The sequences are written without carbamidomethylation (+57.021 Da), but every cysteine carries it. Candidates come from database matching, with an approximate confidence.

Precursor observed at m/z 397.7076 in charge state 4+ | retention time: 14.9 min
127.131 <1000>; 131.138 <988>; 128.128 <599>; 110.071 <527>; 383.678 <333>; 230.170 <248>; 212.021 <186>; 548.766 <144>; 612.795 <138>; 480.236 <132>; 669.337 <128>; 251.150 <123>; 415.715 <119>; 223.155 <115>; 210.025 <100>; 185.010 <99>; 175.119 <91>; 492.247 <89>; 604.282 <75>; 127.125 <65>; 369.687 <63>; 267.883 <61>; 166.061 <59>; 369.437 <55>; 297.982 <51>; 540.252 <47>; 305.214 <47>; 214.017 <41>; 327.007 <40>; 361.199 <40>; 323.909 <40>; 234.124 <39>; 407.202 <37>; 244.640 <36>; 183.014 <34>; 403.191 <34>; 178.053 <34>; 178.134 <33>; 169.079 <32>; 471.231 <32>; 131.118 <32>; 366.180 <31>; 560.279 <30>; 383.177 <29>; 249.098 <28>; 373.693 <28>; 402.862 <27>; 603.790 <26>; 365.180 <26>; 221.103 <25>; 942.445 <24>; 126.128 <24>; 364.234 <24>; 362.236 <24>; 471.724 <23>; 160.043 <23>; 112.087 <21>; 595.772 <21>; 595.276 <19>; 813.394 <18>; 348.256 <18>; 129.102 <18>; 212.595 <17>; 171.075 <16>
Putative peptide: LHLQHENRQQER - very high
PTMs: none
Mass error: -0.8 ppm
Observed mass: 1586.801 Da
Peak annotations: 110.071 immonium H; 548.766 y8++; 612.795 y9++; 480.236 y7++; 669.337 y10++; 251.150 b2; 415.715 y6++; 223.155 a2; 175.119 y1; 492.247 y11+++; 604.282 y9-NH3++; 369.687 y11++++ M+1; 369.437 y11++++; 540.252 y8-NH3++; 407.202 y6-NH3++; 471.231 y7-H2O++; 366.180 y8+++; 560.279 y4; 603.790 y9-H2O++; 942.445 y7-NH3; 364.234 b3; 471.724 y7-NH3++; 112.087 immonium R-NH3; 813.394 y6-NH3

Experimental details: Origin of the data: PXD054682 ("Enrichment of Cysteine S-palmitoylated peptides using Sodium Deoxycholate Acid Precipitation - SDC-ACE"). Species listed for the study: Acyrthosiphon pisum and Mus musculus. The sample: material: tissue membrane protein fraction (pooled TMT mix of six tissues); tmt channels: kidney, heart, brain, liver, brown adipose tissue, white adipose tissue (2 replicates each), tissue mixture; extract: SDC-ACE enriched de-palmitoylated peptides; method: TMTpro labelling, high pH RP fractionation, Orbitrap Exploris 480, HCD; fraction: high pH fraction 02. Proteolysis was carried out with trypsin. Fragmentation type: HCD.